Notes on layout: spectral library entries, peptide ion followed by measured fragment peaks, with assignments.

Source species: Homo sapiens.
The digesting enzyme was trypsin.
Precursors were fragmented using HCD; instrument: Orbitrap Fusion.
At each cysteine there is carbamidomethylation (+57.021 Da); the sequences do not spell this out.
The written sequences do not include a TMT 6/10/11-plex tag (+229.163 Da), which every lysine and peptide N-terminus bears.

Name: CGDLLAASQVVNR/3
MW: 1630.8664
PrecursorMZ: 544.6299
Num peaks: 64
120.081 5
136.075 3
143.081 5 int(AA)
158.092 3 y1-NH3
159.076 3 int(AS)
175.119 20 y1
181.061 3
183.112 2
185.127 2 int(LA)
199.143 2 int(VV)
214.118 2 int(VN)
216.097 12 int(SQ)
226.264 8
230.170 16 whole tag
238.082 2
248.180 11
255.109 2
272.135 10 y2-NH3
281.628 2
287.134 4 int(ASQ)
289.161 8 y2
299.177 4
315.167 6 int(SQV)
329.238 3
338.169 2
358.170 2 int(AASQ)
362.206 2 a1
371.203 4 y3-NH3
376.276 6
386.201 3 int(ASQV)
388.229 23 y3
390.200 5 b1
394.712 4
430.230 3
447.223 3 b2
460.276 4
470.272 2 y4-NH3
473.309 2
487.298 27 y4
490.268 2
559.345 3
561.248 4
562.248 100 b3
598.330 9 y5-NH3
615.356 14 y5
647.337 7 a4
674.337 3
675.332 91 b4
677.350 2
685.368 2 y6-NH3
702.388 30 y6
755.407 3
756.404 3 y7-NH3
760.423 6 a5
773.426 21 y7
787.414 2
788.417 34 b5
826.455 3 y8-H2O
827.442 3 y8-NH3
831.453 2 a6
844.460 25 y8
859.452 14 b6
930.494 3 b7
999.500 2
Confidence in the match: 99%

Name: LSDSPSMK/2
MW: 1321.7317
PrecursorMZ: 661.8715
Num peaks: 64
173.148 6
175.119 4
175.156 4
176.159 6
186.153 4
188.159 8
226.254 3
226.287 3
229.167 3
230.169 100 whole tag
248.179 9
273.213 3
301.206 4
301.244 3
315.259 12 a1
329.239 4
343.253 15 b1
362.205 4
376.274 28 y1
390.198 9
430.287 7 b2
461.271 2
473.330 4
477.321 7
489.273 2
507.313 8 y2
515.307 2
534.279 3
545.311 48 b3
590.413 2
594.346 4 y3
604.287 12
629.874 8
632.346 14 b4
637.865 3
643.362 4
646.374 4
652.378 2
652.869 6 precursor-H2O++
691.399 22 y4
718.470 5
732.355 6
778.431 33 y5
788.438 3 a6
816.425 6 b6
817.442 3
833.496 3
845.433 5
893.476 7
919.481 4
932.562 3
946.489 3
947.462 5 b7
964.504 2
965.482 5
980.489 18 y7
981.504 4
1093.573 8
1135.609 3
1147.602 6
1163.635 3
1164.615 22
1165.614 40
1169.597 5
Confidence in the match: 99%

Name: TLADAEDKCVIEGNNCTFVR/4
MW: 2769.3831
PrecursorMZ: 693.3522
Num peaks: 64
120.081 24 immonium F
133.042 13 immonium C(cam)
136.075 26
175.119 31 y1
175.156 8
176.160 8
187.071 7
226.280 16
230.170 100 whole tag
235.144 9
248.180 37
330.272 7
331.216 22 b1
376.275 56
425.700 18
444.301 23 b2
447.312 7
467.713 15
481.717 7
490.227 42
490.319 9
507.317 24
515.343 24 b3
522.305 7 y4
532.246 8
545.741 21
576.353 8
594.356 14
598.318 11
621.300 9
630.360 32 b4
636.355 23
651.867 22 b8++
657.362 8
665.403 7
682.337 8 y5
684.424 10
686.379 12
701.406 11 b5
705.395 10
717.889 7
731.885 24 b9++
732.389 24 int(DKCV)
750.335 10
759.383 23
767.407 11
767.923 8
781.417 17 b10++
783.425 26
830.449 7 b6
833.450 8
858.448 20
870.571 13
871.575 16
878.476 7
882.490 13
942.597 9
945.480 8 b7
961.499 7
967.441 10 y8
971.545 12
1096.480 10 y9
1228.809 11
1229.752 10
Confidence in the match: 99%

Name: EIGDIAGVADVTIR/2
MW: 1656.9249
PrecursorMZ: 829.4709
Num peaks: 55
158.093 8 y1-NH3
174.843 4
175.118 66 y1
186.153 7
187.143 10 int(TI-CO)
188.158 8
215.140 9 int(TI)
226.261 40
226.294 7
228.133 5 int(AGV)
230.170 70 whole tag
248.178 6
271.175 13 y2-NH3
286.139 10 int(IGD)
288.203 8 y2
331.218 44 a1
343.159 7 int(GVAD)
344.711 5
358.216 6
359.211 88 b1
372.226 8 y3-NH3
376.275 6
389.250 7 y3
414.737 10
443.241 6
444.298 18 a2
471.296 5 y4-NH3
472.296 20 b2
488.317 100 y4
492.782 10
513.258 7
529.320 10 b3
626.329 5 b4-H2O
644.343 96 b4
757.427 24 b5
807.958 5
831.460 6
885.486 56 b7
901.506 27 y9
984.556 18 b8
1014.592 67 y10
1055.595 8 b9
1129.635 11
1170.628 40 b10
1171.615 22
1186.635 31 y12
1299.713 36 y13
1326.689 6
1428.768 11
1483.796 7
1499.811 13
1500.801 43
1501.806 47
1504.804 14
1510.133 5
Confidence in the match: 99%